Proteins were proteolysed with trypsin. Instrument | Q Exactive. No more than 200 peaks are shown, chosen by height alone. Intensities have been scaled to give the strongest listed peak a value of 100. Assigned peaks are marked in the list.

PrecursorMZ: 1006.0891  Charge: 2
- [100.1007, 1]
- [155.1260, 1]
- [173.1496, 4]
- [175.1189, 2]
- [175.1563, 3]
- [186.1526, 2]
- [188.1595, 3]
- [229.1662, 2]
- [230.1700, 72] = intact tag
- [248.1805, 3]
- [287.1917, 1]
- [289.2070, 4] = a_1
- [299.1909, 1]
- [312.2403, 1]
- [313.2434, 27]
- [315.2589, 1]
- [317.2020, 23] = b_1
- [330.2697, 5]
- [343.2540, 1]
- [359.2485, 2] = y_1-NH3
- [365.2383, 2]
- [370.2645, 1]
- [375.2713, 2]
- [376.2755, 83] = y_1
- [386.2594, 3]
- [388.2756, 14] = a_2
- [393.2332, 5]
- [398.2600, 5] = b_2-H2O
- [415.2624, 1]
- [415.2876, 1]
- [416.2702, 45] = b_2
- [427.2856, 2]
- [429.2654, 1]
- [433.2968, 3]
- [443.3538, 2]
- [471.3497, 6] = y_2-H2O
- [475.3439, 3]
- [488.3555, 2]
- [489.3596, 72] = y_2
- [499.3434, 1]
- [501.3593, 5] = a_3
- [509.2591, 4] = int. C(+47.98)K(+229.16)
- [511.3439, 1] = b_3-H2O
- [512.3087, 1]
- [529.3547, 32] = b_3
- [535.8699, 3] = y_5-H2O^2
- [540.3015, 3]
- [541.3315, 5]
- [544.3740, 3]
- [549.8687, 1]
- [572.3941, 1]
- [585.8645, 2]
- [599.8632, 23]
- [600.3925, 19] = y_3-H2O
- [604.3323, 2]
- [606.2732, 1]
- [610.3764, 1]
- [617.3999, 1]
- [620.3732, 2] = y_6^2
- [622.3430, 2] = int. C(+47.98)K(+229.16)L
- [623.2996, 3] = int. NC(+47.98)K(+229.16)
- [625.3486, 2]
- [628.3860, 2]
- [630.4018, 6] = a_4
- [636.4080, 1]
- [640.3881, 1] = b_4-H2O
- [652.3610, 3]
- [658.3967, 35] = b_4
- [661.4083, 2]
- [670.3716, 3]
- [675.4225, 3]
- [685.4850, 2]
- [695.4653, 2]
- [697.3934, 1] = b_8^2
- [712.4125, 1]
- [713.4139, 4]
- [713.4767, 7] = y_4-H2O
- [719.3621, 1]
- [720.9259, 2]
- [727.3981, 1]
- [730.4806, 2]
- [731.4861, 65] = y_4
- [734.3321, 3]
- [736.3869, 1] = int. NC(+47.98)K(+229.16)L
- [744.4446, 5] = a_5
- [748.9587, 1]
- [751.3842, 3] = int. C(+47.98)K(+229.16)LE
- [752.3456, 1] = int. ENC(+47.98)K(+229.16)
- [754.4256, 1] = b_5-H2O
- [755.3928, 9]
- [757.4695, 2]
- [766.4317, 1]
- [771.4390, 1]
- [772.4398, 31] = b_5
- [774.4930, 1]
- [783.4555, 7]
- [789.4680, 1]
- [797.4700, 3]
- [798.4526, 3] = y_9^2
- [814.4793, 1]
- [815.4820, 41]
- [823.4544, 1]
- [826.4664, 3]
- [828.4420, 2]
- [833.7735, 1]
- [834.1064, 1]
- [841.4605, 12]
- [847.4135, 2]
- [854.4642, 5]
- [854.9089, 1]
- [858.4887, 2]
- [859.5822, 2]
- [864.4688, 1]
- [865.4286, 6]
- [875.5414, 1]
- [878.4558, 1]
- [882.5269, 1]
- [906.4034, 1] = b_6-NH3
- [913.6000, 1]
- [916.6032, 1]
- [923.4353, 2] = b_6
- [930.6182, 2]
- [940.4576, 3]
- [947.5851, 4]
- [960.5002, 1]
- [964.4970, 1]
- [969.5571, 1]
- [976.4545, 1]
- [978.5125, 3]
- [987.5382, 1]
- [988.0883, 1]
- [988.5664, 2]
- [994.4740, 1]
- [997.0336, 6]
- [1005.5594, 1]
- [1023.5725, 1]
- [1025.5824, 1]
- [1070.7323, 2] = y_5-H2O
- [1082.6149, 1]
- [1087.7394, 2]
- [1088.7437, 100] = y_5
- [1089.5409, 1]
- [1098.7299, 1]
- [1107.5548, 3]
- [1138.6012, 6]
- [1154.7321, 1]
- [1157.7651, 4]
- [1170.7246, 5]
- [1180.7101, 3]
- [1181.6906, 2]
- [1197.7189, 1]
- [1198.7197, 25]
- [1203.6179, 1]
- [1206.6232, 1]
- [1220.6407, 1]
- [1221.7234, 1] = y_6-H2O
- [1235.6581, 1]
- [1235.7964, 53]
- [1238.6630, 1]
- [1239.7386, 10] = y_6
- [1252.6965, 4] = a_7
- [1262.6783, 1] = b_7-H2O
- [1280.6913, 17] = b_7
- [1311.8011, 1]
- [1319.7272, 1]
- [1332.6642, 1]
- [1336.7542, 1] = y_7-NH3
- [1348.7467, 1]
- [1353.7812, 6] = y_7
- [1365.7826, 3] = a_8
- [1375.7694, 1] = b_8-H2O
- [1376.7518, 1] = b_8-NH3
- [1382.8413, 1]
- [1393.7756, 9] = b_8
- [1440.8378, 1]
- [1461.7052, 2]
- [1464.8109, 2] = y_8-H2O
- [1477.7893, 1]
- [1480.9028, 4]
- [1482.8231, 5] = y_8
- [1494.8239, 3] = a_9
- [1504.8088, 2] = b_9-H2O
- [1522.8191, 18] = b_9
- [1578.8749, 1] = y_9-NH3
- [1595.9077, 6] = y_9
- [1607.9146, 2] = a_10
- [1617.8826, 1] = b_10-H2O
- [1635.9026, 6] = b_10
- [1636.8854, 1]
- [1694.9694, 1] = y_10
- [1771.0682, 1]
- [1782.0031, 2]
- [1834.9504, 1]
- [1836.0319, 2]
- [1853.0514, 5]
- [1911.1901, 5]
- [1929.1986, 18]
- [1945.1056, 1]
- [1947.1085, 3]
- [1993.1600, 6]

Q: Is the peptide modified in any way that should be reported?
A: Yes, as follows: a TMT 6/10/11-plex tag on the N-terminus, trioxidation on C6, a TMT 6/10/11-plex tag on K7 and a TMT 6/10/11-plex tag on K11.

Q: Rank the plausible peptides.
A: (+229.16)-SVLENC(+47.98)K(+229.16)LELK(+229.16), probability 0.90

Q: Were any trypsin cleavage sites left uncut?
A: Yes, 1: after K7.

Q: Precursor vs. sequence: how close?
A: Theoretical m/z 1006.0893; mass error -0.2 ppm.